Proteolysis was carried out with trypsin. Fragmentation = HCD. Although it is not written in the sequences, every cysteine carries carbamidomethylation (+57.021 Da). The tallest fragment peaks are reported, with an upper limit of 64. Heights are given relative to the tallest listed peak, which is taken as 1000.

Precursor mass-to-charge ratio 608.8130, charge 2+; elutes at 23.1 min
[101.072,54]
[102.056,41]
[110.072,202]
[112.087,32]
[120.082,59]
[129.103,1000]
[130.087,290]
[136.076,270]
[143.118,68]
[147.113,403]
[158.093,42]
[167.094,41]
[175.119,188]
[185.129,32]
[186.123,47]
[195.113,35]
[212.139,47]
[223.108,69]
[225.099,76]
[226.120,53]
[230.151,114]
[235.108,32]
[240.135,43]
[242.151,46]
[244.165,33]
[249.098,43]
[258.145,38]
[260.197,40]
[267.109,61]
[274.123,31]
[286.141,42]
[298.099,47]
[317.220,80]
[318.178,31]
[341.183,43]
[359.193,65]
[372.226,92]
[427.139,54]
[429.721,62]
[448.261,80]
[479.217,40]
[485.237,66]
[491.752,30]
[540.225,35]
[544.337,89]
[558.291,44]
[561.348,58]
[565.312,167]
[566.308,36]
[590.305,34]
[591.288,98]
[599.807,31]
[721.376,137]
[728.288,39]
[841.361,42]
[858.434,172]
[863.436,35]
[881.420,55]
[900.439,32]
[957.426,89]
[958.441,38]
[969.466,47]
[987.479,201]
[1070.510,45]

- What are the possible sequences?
  TKEHCLMGIK [99%]

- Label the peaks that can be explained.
  102.056 = immonium E; 110.072 = immonium H; 129.103 = y1-18; 130.087 = y1-17; 147.113 = y1; 212.139 = b2-18; 230.151 = b2; 240.135 = internal KE-18; 249.098 = internal EH-18; 258.145 = internal KE; 260.197 = y2; 267.109 = internal EH; 274.123 = internal CL; 298.099 = internal HC; 317.220 = y3; 341.183 = b3-18; 359.193 = b3; 427.139 = internal EHC; 429.721 = y7^2; 448.261 = y4; 479.217 = b8^2; 485.237 = y8-18^2; 540.225 = internal EHCL; 558.291 = y9^2; 561.348 = y5; 599.807 = precursor-18^2; 721.376 = y6; 858.434 = y7; 957.426 = b8; 969.466 = y8-18; 987.479 = y8; 1070.510 = b9

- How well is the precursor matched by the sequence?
  m/z calculated: 608.8125. Resulting error: +0.9 ppm.

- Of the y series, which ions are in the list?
  y1, y2, y3, y4, y5, y6, y7, y8 and y9.